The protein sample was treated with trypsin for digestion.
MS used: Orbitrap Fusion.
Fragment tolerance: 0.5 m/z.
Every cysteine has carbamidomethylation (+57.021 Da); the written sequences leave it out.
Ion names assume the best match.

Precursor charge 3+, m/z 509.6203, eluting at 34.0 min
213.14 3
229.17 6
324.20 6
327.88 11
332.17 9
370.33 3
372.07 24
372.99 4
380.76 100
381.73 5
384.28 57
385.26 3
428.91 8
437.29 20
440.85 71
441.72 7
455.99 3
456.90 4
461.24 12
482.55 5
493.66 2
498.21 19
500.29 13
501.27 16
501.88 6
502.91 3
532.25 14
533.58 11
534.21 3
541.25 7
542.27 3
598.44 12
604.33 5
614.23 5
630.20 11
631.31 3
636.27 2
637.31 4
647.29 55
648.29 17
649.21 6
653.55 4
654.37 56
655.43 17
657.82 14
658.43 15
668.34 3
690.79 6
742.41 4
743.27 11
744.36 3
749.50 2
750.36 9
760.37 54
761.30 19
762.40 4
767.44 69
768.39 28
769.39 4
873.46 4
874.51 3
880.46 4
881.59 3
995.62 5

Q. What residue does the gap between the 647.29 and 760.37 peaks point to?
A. The match is leucine or isoleucine (L/I): gap 113.08, residue mass 113.08.

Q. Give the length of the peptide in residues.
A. Residue count: 14.

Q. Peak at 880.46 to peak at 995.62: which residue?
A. Gap of 115.16 observed, consistent with residue mass 115.03 for aspartate (D).

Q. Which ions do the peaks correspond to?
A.
y3 +GQK	332.17
y4 +E	461.24
y5 +A	532.25
y6 +D	647.29
y6++	324.20
y7 +L	760.37
y7++	380.76
y8 +I	873.46
y8++	437.29
y12++	657.82
b2 +VL	213.14
b5 +VND	541.25
b6 +L	654.37
b6++	327.88
b7 +I	767.44
b7++	384.28
b8 +L	880.46
b8++	440.85
b9 +D	995.62
b9++	498.21
b11++ +AE	598.44
y6-NH3	630.20
y7-H2O	742.41
b6-NH3	637.31
y6-NH3 isotope	631.31
y6 isotope	648.29
b6 isotope	655.43
y7 isotope	761.30
b7 isotope	768.39
y8 isotope	874.51
b8 isotope	881.59

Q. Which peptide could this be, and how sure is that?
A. {"VLVNDLILDAEGQK": 0.99}

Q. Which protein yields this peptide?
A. Isoleucine--tRNA ligase (ileS, A0AAC9W1N0), residues 583 to 596.

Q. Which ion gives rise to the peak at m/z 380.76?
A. The peak at m/z 380.76 is assigned to y7++, which represents the last 7 residues (LDAEGQK), charge 2+.